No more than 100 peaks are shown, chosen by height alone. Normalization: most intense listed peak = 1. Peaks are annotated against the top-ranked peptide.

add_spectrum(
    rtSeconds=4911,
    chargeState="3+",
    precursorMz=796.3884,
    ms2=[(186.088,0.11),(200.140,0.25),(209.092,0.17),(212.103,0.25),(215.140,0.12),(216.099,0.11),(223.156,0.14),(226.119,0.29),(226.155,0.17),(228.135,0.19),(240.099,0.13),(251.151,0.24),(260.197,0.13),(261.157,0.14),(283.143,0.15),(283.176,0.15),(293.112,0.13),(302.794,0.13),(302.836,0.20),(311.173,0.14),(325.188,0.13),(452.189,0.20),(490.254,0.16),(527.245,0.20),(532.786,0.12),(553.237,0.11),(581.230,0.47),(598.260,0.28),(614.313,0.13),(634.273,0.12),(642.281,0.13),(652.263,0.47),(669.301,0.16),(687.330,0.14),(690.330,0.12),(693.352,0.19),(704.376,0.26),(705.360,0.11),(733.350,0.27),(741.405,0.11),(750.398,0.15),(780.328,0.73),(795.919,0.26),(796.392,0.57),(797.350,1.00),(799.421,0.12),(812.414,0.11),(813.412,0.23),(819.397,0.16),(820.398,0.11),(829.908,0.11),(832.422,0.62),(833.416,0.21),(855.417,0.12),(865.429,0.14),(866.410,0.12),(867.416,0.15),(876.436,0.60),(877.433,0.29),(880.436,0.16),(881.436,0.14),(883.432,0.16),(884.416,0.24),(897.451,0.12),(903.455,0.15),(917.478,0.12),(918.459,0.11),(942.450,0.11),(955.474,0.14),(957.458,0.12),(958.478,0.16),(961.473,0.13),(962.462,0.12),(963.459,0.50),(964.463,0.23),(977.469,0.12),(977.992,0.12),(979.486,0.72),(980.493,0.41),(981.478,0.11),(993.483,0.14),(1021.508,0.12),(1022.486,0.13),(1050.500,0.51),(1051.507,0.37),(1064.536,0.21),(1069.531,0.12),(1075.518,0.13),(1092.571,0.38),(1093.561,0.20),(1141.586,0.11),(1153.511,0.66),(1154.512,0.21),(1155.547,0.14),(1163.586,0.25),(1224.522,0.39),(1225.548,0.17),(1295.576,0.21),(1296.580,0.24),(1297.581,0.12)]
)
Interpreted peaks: y2 260.197, y6 704.376, y7 819.397, y8 876.436, y9 963.459, y10 1050.500, y11 1153.511, y12 1224.522, y13 1295.576, b7 733.350, b8 832.422, b9 979.486, b9(2+) 490.254, b10 1092.571, b11 1163.586, y18-NH3(2+) 883.432, b9-H2O 961.473, b9-NH3 962.462, b18-NH3(2+) 884.416, a7 705.360, internal-GAV 228.135, y7 M+1 820.398, y8 M+1 877.433, y9 M+1 964.463, b9 M+1 980.493, y10 M+1 1051.507, y11 M+1 1154.512, y13 M+1 1296.580, y13 M+2 1297.581
Ranking: {"VKFDDGAVFLAACSSGDTDEVLK": "99%"}
Modifications: none | Chemical formula: C104H163N25O37S | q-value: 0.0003 | Protein's organism: Mus musculus | Precursor neutral mass: 2386.143 Da

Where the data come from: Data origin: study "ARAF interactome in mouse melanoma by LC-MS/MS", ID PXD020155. Sample: Mus musculus. Conditions of this sample: strain: NRAS-mutated mouse melanoma cells; material: cultured melanoma cells; medium: HAM F-12 with 10% fetal bovine serum; extract: anti-ARAF immunoprecipitation, on-bead tryptic digest. Digestion was done with trypsin. Precursors were fragmented using HCD; instrument: Q Exactive HF-X.